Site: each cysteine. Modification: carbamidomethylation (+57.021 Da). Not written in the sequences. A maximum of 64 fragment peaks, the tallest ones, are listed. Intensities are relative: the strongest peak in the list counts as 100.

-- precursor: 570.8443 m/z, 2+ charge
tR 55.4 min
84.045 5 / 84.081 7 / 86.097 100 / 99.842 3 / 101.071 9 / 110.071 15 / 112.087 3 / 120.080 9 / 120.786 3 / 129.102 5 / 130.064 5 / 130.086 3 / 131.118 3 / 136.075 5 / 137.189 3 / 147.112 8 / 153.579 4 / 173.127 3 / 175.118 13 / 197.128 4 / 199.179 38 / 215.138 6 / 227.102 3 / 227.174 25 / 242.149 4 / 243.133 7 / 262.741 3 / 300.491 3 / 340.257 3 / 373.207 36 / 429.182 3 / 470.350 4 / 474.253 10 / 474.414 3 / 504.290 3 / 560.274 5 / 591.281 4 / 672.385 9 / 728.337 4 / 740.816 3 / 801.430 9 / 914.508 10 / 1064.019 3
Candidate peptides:
1. ILLEVVTPEK (0.99)
Modifications: none; Molecular formula: C53H93N11O16; Monoisotopic mass: 1139.6802 Da; Error: -5.4 ppm; Explained intensity: 69%; Cleavages seen: 6 of 9; Protein's organism: Nitrospira moscoviensis; Residues whose order the peaks leave open: P8-E9
Peak identities:
84.045 5 E-H2O immonium / 84.081 7 K-NH3 immonium / 86.097 100 L/I immonium / 99.842 3 none / 101.071 9 none / 110.071 15 none / 112.087 3 none / 120.080 9 none / 120.786 3 none / 129.102 5 y1-H2O / 130.064 5 none / 130.086 3 y1-NH3 / 131.118 3 none / 136.075 5 none / 137.189 3 none / 147.112 8 y1 / 153.579 4 none / 173.127 3 none / 175.118 13 none / 197.128 4 none / 199.179 38 a2 / 215.138 6 LE-CO internal / 227.102 3 PE internal / 227.174 25 b2 / 242.149 4 none / 243.133 7 LE internal / 262.741 3 none / 300.491 3 none / 340.257 3 b3 / 373.207 36 y3 / 429.182 3 none / 470.350 4 none / 474.253 10 y4 / 474.414 3 none / 504.290 3 none / 560.274 5 none / 591.281 4 none / 672.385 9 y6 / 728.337 4 none / 740.816 3 none / 801.430 9 y7 / 914.508 10 y8 / 1064.019 3 none

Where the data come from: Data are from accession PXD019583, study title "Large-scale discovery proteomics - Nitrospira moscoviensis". This sample is of Nitrospira moscoviensis origin. Sample details: run type: fraction series; strain: M-1; genome: NZ_CP011801.1; material: cells; medium: NOB mineral salts medium with nitrite; setting: membrane bioreactor, steady state; extract: soluble protein fraction, high pH reversed-phase fractionated; fraction: high pH fraction 8. Protein digestion was performed with trypsin. MS used: Q Exactive.